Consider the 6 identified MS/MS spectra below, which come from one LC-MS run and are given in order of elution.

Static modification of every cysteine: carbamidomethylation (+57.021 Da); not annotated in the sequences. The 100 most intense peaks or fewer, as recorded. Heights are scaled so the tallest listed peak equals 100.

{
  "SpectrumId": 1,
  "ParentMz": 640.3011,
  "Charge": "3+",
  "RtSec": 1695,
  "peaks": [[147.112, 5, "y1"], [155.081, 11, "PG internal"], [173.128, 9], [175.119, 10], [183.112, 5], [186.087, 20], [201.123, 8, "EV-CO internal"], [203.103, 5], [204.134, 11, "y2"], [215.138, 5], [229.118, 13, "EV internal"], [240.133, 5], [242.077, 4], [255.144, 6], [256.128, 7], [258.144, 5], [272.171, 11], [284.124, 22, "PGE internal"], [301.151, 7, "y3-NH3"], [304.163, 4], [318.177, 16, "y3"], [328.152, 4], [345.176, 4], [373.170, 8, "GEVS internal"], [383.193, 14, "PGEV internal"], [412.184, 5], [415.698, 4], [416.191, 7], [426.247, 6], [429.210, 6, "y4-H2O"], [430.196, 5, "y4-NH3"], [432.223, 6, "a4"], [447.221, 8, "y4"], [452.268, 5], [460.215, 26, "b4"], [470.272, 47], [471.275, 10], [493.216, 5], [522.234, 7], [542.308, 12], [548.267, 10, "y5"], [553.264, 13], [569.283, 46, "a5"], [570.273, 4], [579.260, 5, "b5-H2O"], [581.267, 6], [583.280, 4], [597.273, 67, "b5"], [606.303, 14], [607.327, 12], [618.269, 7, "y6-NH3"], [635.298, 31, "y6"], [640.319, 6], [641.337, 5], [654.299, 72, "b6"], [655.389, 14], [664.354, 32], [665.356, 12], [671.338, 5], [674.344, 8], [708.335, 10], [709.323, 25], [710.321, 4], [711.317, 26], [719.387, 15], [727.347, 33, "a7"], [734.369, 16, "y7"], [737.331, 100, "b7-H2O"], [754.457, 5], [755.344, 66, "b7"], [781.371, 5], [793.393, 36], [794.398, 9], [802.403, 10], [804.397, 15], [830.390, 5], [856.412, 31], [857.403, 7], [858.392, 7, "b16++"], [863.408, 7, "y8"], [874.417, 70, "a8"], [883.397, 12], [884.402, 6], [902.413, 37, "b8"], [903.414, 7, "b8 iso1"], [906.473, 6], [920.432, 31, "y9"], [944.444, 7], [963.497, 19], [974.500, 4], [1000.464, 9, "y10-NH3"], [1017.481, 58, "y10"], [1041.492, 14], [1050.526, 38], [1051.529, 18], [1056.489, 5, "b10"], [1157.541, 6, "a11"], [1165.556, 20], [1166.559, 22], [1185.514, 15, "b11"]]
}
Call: RDSTHGTFPGEVSTENGK - 0.99
Chemical formula: C79H123N25O31 | Mass error: -0.1 ppm | Matched intensity: 55% | Bond coverage: 14 of 17 | Stretches of unproven order: R1-T4

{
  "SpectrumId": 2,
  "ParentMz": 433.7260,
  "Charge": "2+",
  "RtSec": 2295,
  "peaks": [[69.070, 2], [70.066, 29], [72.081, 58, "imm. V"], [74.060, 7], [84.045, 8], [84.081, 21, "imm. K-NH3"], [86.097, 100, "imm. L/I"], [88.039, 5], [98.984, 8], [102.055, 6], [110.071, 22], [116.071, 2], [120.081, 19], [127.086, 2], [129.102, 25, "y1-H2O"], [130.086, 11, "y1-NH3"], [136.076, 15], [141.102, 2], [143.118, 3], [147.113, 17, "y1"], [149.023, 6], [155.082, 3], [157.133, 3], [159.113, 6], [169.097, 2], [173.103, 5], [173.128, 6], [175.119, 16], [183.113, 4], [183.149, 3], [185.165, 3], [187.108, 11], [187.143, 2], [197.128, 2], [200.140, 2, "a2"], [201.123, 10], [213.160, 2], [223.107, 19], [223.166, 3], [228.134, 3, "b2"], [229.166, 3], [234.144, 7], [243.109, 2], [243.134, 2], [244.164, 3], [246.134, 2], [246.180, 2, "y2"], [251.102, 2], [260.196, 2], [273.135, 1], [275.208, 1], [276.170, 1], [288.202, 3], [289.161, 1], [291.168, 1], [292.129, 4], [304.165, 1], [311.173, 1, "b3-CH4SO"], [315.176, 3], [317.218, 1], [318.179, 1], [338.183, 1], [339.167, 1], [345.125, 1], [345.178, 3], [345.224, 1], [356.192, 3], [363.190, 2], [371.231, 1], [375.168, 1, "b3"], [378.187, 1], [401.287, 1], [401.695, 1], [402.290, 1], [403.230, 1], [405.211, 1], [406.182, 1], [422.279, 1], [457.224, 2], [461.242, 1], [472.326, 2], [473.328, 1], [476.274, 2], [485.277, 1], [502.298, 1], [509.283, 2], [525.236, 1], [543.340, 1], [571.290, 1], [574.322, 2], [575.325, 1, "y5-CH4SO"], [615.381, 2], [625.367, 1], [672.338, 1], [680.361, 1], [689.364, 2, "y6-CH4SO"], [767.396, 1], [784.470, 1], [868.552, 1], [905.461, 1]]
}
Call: LNM[Oxidation]M[Oxidation]VVK - 0.95
Chemical formula: C36H67N9O11S2 | Mass error: -3.1 ppm | Matched intensity: 43% | Bond coverage: 4 of 6 | Taxon: Schistosoma mansoni | Stretches of unproven order: L1-N2, M4-V5

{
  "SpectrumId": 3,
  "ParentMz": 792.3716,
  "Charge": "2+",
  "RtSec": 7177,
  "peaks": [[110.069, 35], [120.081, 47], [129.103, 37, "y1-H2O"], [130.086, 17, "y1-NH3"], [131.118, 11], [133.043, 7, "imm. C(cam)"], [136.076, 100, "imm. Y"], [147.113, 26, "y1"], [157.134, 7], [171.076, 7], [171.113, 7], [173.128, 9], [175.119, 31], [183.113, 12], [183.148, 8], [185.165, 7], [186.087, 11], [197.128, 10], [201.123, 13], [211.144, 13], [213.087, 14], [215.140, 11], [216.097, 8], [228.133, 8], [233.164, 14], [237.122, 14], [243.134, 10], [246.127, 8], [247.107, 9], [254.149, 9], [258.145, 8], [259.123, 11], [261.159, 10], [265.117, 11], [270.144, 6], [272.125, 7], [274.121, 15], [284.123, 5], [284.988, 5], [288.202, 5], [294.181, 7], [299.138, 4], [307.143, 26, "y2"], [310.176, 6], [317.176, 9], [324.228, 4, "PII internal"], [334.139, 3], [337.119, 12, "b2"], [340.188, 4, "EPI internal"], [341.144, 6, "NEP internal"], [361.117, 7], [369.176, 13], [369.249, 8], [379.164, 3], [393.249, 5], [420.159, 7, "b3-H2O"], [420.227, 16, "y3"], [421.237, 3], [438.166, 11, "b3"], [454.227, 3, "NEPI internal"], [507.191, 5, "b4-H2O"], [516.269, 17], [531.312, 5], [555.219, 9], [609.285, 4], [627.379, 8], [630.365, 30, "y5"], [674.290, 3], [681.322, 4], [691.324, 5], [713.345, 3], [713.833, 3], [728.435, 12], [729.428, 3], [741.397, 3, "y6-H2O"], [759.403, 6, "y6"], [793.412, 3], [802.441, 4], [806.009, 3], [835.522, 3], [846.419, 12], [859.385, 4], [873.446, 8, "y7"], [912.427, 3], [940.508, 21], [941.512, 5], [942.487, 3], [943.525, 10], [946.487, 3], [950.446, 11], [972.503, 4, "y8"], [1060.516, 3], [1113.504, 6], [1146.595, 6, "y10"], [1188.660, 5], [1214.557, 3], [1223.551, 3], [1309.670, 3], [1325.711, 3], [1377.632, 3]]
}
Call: [Acetyl]-MYTSSVNEPIICK - 0.99
Chemical formula: C68H110N16O23S2 | Mass error: -5.3 ppm | Matched intensity: 33% | Bond coverage: 9 of 12 | Taxon: Schistosoma mansoni | Stretches of unproven order: M1-Y2, P9-I10

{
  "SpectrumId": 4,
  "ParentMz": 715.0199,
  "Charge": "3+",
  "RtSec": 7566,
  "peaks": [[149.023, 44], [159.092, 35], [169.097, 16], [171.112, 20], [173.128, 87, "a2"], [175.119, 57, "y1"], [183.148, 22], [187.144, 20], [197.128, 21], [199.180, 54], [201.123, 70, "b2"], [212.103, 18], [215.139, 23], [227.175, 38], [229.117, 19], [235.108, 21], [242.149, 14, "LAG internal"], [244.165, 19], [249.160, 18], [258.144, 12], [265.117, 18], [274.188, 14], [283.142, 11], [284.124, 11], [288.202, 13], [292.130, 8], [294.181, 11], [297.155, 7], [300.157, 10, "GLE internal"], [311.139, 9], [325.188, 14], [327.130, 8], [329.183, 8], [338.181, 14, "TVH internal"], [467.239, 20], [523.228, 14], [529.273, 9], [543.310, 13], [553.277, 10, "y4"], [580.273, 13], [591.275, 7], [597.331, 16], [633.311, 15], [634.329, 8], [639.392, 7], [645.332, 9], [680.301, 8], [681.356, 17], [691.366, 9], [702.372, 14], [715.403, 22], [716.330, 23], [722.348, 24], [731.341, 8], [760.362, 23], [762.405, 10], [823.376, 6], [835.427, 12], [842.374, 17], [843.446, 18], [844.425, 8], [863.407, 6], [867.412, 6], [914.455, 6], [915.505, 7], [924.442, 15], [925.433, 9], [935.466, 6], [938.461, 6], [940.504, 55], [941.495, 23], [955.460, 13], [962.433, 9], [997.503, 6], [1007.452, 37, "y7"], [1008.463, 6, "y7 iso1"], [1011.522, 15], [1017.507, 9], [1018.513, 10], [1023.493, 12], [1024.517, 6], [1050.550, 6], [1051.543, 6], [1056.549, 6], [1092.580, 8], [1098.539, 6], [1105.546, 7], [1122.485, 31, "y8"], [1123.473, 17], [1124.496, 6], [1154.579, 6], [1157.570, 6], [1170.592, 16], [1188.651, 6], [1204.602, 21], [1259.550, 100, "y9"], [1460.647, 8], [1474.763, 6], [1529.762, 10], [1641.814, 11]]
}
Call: SLLAGLETVHDYQYSYQR - 0.90
Chemical formula: C96H143N25O31 | Mass error: -0.1 ppm | Matched intensity: 26% | Bond coverage: 6 of 17 | Taxon: Schistosoma mansoni | Stretches of unproven order: S1-L2, L3-V9, Y12-Y14, S15-Q17

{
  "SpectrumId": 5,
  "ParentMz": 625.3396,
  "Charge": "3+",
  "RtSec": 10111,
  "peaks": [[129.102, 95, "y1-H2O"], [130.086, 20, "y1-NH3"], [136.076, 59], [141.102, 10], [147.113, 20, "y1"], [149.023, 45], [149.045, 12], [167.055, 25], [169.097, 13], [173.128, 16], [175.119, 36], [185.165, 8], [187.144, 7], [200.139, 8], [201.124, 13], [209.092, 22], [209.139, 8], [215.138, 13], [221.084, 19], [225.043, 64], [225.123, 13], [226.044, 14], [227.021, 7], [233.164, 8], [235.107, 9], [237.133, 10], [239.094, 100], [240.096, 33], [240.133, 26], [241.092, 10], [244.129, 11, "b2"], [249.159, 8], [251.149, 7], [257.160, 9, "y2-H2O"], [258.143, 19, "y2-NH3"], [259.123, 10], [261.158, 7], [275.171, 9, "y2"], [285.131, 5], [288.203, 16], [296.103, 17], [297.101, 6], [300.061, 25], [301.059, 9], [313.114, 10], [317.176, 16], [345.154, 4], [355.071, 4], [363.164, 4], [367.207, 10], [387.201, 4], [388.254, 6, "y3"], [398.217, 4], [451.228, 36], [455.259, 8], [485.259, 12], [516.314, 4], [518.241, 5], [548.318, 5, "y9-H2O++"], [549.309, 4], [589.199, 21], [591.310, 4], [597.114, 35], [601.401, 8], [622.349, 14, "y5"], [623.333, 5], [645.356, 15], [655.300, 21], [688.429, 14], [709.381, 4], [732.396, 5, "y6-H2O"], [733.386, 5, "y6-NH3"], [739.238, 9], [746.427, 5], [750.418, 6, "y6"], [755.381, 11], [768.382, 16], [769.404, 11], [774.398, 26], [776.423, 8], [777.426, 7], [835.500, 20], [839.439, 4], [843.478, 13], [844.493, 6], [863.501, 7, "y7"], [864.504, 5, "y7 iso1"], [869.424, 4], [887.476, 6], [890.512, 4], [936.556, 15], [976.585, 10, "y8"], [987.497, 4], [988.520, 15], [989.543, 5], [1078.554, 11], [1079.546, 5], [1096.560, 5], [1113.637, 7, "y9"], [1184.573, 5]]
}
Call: DKPAAMFHLIQSFLQK - 0.90
Chemical formula: C87H136N22O22S | Mass error: +2.6 ppm | Matched intensity: 18% | Bond coverage: 9 of 15 | Taxon: Schistosoma mansoni | Stretches of unproven order: D1-K2, P3-F7, S12-F13

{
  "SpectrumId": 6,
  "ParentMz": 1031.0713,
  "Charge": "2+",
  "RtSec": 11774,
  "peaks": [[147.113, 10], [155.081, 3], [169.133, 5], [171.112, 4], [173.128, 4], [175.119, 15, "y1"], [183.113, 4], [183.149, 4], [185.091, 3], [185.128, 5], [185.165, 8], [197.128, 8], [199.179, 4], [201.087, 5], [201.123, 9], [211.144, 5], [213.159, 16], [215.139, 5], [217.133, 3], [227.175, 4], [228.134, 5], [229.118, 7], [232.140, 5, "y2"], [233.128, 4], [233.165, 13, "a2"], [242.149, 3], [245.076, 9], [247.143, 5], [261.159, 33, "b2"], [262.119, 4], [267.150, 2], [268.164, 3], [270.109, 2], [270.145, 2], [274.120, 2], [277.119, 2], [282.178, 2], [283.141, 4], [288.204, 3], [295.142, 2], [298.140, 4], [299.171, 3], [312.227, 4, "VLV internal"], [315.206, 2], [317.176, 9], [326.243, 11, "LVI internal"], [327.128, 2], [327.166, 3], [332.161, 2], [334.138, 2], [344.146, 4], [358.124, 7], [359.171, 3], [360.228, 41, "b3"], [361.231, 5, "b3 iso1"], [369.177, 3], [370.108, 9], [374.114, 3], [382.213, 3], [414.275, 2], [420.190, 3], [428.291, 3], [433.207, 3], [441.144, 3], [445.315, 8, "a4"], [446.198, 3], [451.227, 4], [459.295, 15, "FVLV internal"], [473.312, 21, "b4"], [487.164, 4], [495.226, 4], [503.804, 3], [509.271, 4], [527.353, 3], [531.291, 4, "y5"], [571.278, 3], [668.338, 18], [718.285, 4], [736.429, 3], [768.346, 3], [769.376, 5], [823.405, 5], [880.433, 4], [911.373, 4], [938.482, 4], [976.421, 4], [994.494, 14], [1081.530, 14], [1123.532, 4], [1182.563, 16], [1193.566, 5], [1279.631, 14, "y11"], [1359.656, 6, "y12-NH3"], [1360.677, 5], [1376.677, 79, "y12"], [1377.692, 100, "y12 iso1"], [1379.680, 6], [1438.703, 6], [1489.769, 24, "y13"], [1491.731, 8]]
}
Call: LFVLVIPPPVYYEGIEGR - 0.99
Chemical formula: C101H153N21O25 | Mass error: -3.2 ppm | Matched intensity: 50% | Bond coverage: 9 of 17 | Taxon: Schistosoma mansoni | Stretches of unproven order: L1-F2, P8-E13, G14-E16

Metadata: The origin of the sample is Schistosoma mansoni. Proteins were cut into peptides with trypsin.